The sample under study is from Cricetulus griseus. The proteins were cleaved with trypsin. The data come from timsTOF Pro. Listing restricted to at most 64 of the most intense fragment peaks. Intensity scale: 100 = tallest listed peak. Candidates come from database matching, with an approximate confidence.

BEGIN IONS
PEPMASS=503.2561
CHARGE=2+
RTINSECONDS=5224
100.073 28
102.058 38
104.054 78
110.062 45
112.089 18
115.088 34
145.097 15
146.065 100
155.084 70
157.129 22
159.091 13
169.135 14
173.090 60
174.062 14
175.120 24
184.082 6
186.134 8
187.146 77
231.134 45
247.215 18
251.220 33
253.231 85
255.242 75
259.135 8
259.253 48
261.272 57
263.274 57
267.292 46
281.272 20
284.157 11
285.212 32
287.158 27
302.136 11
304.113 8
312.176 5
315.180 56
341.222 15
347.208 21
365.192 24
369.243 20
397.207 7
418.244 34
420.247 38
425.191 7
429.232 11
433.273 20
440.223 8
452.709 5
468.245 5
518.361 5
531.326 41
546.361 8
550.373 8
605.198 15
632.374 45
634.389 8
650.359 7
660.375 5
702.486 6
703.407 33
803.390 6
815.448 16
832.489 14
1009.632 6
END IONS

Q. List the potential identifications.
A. {"(+42.01)-MEATLAATR": 0.99}

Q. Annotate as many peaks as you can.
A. [(104.054, "immonium M"), (112.089, "immonium R-NH3"), (146.065, "a1"), (175.120, "y1"), (302.136, "internal EAT"), (347.208, "y3"), (418.244, "y4"), (531.326, "y5"), (632.374, "y6"), (703.407, "y7")]

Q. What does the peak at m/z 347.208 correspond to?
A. The peak at m/z 347.208 comes from y3, that is, the last 3 residues (ATR), charge 1+.